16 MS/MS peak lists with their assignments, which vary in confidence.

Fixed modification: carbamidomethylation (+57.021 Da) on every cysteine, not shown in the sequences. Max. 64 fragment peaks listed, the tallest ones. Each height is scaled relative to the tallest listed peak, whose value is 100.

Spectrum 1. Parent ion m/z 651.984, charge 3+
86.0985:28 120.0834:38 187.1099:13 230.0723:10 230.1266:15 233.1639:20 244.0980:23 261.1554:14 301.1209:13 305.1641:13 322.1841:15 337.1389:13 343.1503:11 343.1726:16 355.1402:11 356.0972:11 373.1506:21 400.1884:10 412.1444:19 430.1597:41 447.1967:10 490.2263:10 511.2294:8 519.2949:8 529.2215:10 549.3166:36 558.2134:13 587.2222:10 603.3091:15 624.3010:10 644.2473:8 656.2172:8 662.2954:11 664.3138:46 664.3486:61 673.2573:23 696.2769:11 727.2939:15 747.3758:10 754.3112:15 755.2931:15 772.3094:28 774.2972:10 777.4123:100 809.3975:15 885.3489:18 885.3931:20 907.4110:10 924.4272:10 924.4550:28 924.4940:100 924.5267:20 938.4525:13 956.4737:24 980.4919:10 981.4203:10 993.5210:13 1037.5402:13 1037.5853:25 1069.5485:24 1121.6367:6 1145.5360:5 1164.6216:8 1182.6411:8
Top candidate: none found

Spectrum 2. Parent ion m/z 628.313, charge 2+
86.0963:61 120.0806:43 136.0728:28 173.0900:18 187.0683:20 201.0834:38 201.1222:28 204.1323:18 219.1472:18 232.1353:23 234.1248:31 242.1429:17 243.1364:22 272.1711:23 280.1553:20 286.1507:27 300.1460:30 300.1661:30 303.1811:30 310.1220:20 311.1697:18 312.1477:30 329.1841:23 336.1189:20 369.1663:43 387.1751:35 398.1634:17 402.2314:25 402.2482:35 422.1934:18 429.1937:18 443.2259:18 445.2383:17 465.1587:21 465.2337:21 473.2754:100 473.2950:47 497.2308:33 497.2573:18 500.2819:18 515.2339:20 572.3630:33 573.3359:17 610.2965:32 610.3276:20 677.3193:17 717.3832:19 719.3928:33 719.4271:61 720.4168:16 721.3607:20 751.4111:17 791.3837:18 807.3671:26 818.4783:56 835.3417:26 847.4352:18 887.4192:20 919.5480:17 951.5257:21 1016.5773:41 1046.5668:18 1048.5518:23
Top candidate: no confident match

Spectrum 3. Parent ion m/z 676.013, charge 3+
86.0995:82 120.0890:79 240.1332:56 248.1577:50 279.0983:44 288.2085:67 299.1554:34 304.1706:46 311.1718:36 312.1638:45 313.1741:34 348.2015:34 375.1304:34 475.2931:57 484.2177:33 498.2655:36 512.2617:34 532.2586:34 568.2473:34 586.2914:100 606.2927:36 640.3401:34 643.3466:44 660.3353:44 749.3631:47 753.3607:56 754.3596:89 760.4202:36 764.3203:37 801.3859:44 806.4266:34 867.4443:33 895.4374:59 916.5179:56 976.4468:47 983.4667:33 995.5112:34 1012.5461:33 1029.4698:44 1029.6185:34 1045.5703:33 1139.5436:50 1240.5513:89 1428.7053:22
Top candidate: not identified

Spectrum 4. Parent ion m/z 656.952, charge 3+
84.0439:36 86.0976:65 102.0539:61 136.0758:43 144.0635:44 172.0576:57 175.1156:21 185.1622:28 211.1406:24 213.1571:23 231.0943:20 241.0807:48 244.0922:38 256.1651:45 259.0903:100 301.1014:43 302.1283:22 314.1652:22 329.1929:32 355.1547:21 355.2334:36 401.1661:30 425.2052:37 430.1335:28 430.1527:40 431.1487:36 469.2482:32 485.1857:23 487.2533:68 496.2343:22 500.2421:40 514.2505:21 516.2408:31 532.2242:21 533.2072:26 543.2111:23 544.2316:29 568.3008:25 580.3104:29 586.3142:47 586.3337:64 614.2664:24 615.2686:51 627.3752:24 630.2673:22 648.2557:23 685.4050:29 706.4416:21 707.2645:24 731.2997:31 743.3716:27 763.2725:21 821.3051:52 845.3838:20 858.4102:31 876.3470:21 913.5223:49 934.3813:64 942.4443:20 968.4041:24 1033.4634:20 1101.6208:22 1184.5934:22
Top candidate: not identified

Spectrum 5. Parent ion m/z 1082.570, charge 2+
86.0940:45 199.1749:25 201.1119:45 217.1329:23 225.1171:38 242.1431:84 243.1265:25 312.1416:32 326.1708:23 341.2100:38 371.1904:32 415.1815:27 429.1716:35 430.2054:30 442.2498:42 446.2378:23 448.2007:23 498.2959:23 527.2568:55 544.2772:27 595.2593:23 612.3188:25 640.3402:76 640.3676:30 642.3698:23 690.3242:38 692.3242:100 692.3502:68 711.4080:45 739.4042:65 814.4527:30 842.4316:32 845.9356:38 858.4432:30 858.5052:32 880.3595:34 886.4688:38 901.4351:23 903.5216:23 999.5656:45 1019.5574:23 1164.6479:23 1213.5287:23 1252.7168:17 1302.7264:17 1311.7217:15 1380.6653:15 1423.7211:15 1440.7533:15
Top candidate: unassigned

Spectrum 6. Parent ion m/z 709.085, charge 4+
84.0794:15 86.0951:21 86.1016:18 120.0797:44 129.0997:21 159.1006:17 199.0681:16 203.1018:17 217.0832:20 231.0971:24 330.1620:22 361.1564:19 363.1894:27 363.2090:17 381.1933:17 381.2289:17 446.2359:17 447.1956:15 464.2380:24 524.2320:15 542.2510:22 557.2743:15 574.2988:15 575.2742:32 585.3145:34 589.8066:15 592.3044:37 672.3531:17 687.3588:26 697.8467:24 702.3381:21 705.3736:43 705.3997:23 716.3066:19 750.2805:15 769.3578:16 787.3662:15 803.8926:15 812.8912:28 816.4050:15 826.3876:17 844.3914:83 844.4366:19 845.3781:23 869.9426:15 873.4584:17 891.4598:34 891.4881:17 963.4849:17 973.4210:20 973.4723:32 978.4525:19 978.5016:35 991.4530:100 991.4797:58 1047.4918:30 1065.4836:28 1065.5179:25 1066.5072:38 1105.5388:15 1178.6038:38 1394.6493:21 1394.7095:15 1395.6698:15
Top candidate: no reliable match

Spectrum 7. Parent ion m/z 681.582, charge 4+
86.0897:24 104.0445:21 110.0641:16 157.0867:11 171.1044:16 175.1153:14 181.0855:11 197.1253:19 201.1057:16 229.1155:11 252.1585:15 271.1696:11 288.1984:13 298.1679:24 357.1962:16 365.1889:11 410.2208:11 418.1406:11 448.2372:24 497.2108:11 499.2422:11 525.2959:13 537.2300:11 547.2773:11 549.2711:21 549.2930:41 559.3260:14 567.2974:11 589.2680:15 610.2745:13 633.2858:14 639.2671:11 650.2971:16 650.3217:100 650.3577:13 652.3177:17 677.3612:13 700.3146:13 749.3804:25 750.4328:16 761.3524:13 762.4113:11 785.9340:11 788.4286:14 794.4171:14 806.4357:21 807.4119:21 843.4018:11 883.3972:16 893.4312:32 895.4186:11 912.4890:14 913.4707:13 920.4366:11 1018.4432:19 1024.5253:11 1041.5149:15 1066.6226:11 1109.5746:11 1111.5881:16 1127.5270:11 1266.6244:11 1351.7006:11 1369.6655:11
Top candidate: no confident match

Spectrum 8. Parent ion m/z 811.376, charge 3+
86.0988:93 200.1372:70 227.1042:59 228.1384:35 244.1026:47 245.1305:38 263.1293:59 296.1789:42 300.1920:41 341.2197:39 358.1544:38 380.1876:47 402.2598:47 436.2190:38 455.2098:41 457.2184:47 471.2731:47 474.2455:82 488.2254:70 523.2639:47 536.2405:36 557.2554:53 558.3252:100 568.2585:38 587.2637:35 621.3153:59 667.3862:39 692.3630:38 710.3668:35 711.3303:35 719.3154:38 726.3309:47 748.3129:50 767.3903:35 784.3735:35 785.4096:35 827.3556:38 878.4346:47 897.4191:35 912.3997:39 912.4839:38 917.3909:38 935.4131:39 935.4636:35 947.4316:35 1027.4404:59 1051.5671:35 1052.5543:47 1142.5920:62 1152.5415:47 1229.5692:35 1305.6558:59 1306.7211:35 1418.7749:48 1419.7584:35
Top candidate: no reliable match

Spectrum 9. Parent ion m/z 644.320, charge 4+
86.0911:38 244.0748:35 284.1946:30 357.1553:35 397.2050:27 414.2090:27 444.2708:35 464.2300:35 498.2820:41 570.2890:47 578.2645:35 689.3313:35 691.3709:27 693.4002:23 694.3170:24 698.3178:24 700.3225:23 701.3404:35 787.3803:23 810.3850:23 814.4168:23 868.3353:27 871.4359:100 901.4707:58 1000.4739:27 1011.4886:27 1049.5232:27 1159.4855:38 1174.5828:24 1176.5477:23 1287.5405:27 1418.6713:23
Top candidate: no peptide assigned

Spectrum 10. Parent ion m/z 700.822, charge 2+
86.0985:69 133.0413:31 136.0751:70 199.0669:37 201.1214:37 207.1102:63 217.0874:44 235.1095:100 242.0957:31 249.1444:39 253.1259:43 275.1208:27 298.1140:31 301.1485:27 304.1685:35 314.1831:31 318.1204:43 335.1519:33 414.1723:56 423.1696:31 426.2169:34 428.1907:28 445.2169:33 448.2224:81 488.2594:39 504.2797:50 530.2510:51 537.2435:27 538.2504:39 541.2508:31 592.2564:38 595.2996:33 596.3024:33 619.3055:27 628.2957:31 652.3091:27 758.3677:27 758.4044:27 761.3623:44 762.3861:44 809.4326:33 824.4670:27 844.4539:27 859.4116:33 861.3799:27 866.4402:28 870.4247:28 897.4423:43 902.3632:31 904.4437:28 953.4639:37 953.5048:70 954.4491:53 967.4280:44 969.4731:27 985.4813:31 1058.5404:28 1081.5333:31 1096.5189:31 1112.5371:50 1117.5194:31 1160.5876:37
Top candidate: no confident match

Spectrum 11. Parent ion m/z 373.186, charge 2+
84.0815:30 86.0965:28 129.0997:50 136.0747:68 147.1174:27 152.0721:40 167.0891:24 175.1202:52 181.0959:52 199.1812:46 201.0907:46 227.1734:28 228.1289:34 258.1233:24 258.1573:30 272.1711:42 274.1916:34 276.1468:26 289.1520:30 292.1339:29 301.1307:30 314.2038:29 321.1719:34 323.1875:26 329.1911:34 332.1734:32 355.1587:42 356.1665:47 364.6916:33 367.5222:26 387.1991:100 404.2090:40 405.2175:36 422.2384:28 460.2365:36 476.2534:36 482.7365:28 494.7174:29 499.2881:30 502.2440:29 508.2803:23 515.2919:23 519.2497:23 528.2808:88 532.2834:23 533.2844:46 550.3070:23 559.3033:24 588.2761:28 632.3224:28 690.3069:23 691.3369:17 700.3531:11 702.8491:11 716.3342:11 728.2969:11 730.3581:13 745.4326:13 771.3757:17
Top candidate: none found

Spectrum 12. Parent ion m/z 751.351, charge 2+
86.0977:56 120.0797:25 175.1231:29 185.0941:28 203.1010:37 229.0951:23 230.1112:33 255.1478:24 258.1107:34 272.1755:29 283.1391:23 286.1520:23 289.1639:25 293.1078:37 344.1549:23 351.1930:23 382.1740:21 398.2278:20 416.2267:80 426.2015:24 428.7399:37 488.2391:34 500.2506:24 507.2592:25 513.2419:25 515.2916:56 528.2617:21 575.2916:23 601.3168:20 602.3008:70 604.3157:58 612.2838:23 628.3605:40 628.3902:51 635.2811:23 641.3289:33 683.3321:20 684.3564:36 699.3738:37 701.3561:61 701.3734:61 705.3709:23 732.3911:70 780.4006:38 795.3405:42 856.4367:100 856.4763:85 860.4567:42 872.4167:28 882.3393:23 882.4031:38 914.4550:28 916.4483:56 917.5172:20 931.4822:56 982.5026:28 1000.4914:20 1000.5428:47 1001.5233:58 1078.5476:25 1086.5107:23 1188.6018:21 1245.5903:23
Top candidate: YEMFAQTLQQSR [very likely]
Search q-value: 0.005; Residues the ladder does not order: Y1-E2, T7-R12
Annotation:
y6: 732.3911
y7: 860.4567
y8: 931.4822
y9: 1078.5476
b2: 293.1078
y4-H2O: 500.2506
y8-NH3: 914.4550
imm. L/I: 86.0977
imm. F: 120.0797

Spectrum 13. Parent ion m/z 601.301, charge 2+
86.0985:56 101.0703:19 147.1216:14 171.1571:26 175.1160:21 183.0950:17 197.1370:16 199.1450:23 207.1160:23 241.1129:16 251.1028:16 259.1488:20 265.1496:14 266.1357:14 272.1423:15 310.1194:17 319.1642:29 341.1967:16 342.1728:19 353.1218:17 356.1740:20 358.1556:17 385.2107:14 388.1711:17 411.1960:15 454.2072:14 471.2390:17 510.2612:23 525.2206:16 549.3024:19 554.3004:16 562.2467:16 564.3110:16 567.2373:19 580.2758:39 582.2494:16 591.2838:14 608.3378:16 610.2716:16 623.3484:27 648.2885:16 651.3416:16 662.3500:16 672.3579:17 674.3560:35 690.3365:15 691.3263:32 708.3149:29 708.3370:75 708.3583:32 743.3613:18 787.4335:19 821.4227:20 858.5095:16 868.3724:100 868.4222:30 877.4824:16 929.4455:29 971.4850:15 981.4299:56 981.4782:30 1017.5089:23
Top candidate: not identified

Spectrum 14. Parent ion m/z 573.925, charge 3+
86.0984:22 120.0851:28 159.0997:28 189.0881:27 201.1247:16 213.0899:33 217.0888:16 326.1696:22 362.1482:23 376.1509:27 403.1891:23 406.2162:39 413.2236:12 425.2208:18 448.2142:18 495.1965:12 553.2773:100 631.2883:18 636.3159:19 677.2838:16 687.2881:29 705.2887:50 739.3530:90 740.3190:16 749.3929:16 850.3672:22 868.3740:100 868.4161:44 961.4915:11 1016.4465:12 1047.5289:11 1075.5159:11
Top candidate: SEYPDLFEWFCVK [likely]
Annotation:
y3: 406.2162
y4: 553.2773
y5: 739.3530
y6: 868.4161
b6-H2O: 687.2881
a2: 189.0881
internal PDL: 326.1696
internal YPD: 376.1509
imm. L/I: 86.0984

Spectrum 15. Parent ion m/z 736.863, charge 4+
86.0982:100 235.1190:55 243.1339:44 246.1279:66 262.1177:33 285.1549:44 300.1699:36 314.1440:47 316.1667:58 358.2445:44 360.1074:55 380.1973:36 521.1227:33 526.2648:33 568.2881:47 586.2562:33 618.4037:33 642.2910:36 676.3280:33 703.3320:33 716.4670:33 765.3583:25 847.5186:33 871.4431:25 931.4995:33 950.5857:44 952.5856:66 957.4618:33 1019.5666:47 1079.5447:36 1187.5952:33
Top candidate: unknown

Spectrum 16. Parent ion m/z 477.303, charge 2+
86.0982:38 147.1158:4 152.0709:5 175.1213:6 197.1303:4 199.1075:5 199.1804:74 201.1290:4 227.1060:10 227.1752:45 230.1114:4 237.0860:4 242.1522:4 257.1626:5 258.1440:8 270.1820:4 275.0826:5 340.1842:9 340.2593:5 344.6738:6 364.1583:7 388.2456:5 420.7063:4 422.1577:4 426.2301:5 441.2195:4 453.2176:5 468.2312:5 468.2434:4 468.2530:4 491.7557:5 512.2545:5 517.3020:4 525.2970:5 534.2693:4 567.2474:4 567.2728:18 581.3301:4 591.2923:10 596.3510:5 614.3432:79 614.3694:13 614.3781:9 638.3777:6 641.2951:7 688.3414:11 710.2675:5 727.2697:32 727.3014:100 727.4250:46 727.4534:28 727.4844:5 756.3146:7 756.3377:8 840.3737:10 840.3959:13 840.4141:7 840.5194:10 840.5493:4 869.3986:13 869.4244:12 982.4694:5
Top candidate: IIIPEIQK [toss-up]
Annotation:
y4: 517.3020
y5: 614.3432
y6: 727.4250
y7: 840.5194
b2: 227.1752
b3: 340.2593
y2-H2O: 257.1626
y2-NH3: 258.1440
y5-H2O: 596.3510
a2: 199.1804
internal IPE: 340.1842
internal PEIQ: 468.2434
imm. L/I: 86.0982

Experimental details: Sample organism: Homo sapiens. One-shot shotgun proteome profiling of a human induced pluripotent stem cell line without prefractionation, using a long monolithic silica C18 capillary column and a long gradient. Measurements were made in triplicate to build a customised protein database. Proteolytic enzyme: trypsin. Acquisition was done on TripleTOF 5600.